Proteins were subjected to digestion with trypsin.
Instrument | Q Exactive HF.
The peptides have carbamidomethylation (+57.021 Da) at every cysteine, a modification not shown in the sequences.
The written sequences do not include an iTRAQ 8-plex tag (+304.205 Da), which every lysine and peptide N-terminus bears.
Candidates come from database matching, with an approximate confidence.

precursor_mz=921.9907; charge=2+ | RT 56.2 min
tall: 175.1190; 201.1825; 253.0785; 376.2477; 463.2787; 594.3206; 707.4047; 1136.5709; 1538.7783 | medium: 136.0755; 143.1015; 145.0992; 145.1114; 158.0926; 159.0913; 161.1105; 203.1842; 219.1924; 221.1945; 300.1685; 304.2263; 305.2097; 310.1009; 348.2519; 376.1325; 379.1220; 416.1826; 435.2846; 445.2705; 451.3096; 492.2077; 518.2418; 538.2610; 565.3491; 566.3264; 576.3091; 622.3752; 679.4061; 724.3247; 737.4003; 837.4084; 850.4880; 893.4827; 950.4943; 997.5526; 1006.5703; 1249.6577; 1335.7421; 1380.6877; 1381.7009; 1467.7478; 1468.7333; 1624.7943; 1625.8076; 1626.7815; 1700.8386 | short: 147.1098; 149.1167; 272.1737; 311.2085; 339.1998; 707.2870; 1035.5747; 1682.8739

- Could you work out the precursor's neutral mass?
  Applying (m/z − 1.00728) × 2 yields 1841.967 Da.

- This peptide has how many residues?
  The peptide is 13 residues long.

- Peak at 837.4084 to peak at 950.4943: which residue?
  The gap comes to 113.0859. The residue that fits is leucine or isoleucine (L/I), residue mass 113.0841.

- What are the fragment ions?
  {"136.0755": "immonium Y", "158.0926": "y1-17", "159.0913": "immonium W", "175.1190": "y1", "272.1737": "internal IW-28", "300.1685": "internal IW", "305.2097": "whole tag", "348.2519": "a1", "376.2477": "b1", "435.2846": "a2", "445.2705": "b2-18", "463.2787": "b2", "518.2418": "internal SMIW", "538.2610": "y4", "566.3264": "a3", "576.3091": "b3-18", "594.3206": "b3", "679.4061": "a4", "707.4047": "b4", "724.3247": "y6", "837.4084": "y7", "893.4827": "b5", "950.4943": "y8", "1006.5703": "b6", "1136.5709": "y9", "1249.6577": "y10", "1380.6877": "y11", "1381.7009": "y11+i"}

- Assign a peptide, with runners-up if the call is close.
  {"ASMIWIIGEYAER": "very high"}

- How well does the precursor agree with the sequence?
  We calculate m/z 921.9899, so the error is +0.9 ppm.

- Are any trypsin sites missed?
  None present.